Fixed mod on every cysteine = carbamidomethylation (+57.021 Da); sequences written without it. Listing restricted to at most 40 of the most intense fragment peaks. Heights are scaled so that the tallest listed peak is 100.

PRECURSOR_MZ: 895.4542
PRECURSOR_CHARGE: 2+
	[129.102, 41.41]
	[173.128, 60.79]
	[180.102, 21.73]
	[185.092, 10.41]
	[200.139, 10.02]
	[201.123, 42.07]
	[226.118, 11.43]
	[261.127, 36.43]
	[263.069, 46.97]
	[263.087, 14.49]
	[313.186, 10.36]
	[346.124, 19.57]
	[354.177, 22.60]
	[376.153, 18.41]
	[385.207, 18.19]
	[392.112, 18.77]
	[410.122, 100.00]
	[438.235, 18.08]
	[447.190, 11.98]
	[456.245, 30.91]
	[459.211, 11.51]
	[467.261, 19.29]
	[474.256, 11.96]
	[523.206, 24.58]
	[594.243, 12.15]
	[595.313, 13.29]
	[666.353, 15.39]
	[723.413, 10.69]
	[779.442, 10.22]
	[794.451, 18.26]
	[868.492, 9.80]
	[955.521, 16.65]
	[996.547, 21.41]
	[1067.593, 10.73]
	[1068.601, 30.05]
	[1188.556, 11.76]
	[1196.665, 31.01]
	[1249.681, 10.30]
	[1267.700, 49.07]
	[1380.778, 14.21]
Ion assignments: y2 = 263.087; y3 = 410.122; y4 = 523.206; y5 = 594.243; y10 = 1188.556; b2 = 201.123; b5 = 474.256; b9 = 955.521; b10 = 1068.601; b11 = 1196.665; b12 = 1267.700; b13 = 1380.778; y3-CH4SO = 346.124; y3-H2O = 392.112; y4-CH4SO = 459.211; b4-H2O = 385.207; b5-H2O = 456.245; b12-H2O = 1249.681; a2 = 173.128; int(AK) = 200.139; int(PQ) = 226.118; int(LM(+15.99)) = 261.127; int(M(+15.99)D) = 263.069; int(IQA) = 313.186; int(PQQ) = 354.177; int(LM(+15.99)D) = 376.153; int(ALM(+15.99)D) = 447.190; int(PQQI) = 467.261; int(PQQIQA) = 666.353
Candidates:
* TVTTAKPQQIQALM(+15.99)DE - firm, 99%
Modifications: oxidation on M14; Share of listed intensity explained: 80%; Cleavages seen: 9 of 15; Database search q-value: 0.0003; Species: Homo sapiens; Precursor neutral mass: 1788.894 Da

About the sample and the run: Organism of origin: Homo sapiens. Enzyme: Glu-C. Source instrument: Q Exactive. Where isotope peaks gave a fragment's charge, it was converted to its singly charged m/z.